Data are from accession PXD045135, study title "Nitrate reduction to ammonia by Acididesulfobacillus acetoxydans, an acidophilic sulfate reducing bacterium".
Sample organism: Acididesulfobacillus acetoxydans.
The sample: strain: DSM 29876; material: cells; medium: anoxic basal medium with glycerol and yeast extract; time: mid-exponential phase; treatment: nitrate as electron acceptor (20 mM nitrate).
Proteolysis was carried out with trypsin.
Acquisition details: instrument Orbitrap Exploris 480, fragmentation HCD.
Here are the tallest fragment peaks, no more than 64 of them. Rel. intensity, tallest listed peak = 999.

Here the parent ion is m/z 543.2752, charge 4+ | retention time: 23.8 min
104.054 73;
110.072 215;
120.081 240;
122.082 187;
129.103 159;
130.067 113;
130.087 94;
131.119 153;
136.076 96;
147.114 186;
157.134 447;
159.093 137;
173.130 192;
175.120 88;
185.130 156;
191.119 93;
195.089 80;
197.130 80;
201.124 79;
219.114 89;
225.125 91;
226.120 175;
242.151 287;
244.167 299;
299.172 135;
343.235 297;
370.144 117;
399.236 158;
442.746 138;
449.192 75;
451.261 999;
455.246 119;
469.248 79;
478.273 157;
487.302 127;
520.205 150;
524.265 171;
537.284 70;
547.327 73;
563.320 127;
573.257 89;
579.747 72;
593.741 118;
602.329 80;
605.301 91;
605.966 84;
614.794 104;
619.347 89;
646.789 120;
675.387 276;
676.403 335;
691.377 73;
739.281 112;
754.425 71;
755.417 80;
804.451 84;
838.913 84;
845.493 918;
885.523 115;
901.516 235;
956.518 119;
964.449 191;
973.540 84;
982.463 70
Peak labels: {"104.054": "immonium M", "110.072": "immonium H", "120.081": "immonium F", "157.134": "a2", "175.120": "y1", "185.130": "b2", "573.257": "y10^2+", "605.301": "y16^3+", "614.794": "y11-CH4SO^2+", "646.789": "y11^2+", "838.913": "b16^2+"}
Best match: ALATHALSIFGDHQDVM(ox)ATR [fairly confident]
Modified residues: oxidation on M17
Calculated monoisotopic mass: 2169.0637 Da
Intensity explained: 16%
Protein match: Pyruvate:ferredoxin oxidoreductase (DEACI_1060, A0A8S0XVN2)
Protein positions: 115-134
Taxon: Acididesulfobacillus acetoxydans
Observed mass: 2169.072 Da
Order not fixed by the main ion series: A1-L2, A3-T4, H5-I9, G11-V16, M17-T19
Probably co-isolated: IQGIGAGFVPK, 2+, precursor 543.82. Ions: y1 147.114, b2 242.151, y2 244.167, b3 299.172, y3 343.235, y5 547.327, y7 675.387, y9 845.493